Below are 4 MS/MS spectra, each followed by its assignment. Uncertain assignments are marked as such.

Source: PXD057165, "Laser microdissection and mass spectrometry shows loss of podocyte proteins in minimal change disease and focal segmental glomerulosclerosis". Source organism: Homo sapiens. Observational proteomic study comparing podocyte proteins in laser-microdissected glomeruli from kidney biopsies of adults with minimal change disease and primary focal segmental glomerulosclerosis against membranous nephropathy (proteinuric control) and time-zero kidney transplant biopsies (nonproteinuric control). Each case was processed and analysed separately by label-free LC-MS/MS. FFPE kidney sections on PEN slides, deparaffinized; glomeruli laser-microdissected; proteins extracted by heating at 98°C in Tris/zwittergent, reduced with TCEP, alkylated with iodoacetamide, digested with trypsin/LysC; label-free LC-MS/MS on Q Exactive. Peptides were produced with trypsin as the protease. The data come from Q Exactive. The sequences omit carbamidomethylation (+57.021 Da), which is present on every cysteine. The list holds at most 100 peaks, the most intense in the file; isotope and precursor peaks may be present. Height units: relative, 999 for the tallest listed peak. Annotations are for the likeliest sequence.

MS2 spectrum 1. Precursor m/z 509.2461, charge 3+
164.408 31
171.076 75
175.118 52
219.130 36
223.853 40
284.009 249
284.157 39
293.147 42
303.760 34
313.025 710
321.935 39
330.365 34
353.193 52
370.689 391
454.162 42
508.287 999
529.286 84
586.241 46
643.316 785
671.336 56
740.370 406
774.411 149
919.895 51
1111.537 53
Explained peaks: -
Proposed peptide: unknown

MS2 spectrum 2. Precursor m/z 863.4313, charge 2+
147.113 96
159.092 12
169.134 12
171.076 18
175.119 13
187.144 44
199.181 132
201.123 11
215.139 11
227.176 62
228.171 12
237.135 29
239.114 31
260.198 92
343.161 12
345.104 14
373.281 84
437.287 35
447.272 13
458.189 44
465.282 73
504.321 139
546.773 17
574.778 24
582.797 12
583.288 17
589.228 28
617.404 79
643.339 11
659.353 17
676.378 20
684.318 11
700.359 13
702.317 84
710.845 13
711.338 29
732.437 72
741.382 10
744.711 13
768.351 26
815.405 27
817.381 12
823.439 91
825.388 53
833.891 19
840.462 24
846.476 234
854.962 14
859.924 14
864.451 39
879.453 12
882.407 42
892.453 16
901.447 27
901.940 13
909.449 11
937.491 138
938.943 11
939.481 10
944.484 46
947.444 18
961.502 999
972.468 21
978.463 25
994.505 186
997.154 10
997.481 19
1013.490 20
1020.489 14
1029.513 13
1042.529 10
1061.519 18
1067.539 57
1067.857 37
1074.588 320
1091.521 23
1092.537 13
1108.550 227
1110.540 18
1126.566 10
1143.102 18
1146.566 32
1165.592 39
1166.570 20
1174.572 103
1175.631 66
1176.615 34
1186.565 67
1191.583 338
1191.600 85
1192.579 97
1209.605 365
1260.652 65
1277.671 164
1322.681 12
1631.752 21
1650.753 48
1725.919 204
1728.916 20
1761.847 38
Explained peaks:
  147.113 y1
  260.198 y2
  343.161 int(LDN)
  345.104 int(DND)
  373.281 y3
  458.189 int(LDND)
  504.321 y4
  617.404 y5
  732.437 y6
  846.476 y7
  944.484 y8-NH3
  961.502 y8
  1074.588 y9
  1175.631 y10
Proposed peptide: YN(+0.98)RDTLDNDIMLIK picked at isotope +1 0.90
Chemical formula: C74H121N19O26S | Species: Homo sapiens

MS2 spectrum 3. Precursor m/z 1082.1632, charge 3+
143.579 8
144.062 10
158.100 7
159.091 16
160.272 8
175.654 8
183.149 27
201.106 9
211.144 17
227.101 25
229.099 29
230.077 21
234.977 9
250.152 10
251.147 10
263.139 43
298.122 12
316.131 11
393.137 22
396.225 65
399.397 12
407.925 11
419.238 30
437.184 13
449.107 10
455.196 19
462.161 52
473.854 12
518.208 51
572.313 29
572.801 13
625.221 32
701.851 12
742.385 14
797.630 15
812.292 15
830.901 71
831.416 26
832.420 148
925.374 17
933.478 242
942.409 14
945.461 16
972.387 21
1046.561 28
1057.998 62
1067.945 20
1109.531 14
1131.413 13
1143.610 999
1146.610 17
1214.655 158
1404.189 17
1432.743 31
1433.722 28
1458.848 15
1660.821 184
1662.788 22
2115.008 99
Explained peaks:
  159.091 immonium W
  183.149 int(PI-CO)
  201.106 int(PM-CO)
  211.144 int(PI)
  227.101 int(PE)
  229.099 int(PM)
  230.077 b2
  263.139 y2
  298.122 int(PMS-H2O)
  316.131 int(PMS)
  393.137 b3
  419.238 y3
  437.184 int(SYW)
  455.196 int(PEPM)
  462.161 b4-H2O
  518.208 int(PMSMA)
  572.313 y10++
  625.221 b5-H2O
  812.292 b6-NH3
  830.901 y15++
  832.420 y7
  925.374 b7-NH3
  933.478 y8
  942.409 b7
  1046.561 y9
  1057.998 y19++
  1143.610 y10
  1214.655 y11
  1432.743 y13
  1660.821 y15
  2115.008 y19
Proposed peptide: NDYSYWLSTPEPMPMSMAPITGENIRPF 0.90
Chemical formula: C146H214N34O44S3 | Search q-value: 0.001 | Species: Homo sapiens

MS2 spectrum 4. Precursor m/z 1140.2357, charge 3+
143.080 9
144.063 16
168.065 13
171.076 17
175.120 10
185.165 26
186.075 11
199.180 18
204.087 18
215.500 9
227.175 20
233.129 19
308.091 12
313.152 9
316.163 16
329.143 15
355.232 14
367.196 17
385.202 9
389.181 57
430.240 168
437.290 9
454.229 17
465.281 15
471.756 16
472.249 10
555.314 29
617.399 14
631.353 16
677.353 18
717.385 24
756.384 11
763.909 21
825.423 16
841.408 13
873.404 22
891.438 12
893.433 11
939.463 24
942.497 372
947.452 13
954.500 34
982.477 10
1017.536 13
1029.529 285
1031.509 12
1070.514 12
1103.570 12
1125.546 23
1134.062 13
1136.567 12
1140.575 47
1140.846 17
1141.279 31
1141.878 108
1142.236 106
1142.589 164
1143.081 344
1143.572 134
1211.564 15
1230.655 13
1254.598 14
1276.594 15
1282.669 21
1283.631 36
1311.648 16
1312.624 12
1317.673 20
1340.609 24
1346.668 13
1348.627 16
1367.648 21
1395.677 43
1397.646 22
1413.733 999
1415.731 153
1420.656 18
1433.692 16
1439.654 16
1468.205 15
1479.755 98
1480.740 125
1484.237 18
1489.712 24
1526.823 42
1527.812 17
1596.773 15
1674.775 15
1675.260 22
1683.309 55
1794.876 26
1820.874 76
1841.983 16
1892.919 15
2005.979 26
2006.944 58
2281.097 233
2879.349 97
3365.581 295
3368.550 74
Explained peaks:
  175.120 y1
  199.180 a2
  227.175 b2
  313.152 int(SPQ)
  316.163 y3-NH3
  329.143 int(QEA)
  355.232 b3
  430.240 y4
  471.756 y9++
  555.314 b5
  717.385 y7
  763.909 y15++
  873.404 b16++
  942.497 y9
  954.500 b18-H3PO4++
  1029.529 y10
  1031.509 y20-H2O++
  1282.669 b11
  1311.648 y25++
  1367.648 y26-NH3++
  1413.733 y14
  1468.205 y28++
  1479.755 b14-H3PO4
  1526.823 y15
  1596.773 y30++
  1674.775 b15
  1794.876 b17-H3PO4
  1841.983 y18
  2005.979 b18
Proposed peptide: LLQEALEAEERGGT(+79.97)PAFLPSSLSPQSSLPASR 0.95
Chemical formula: C145H237N40O53P | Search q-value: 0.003 | Species: Homo sapiens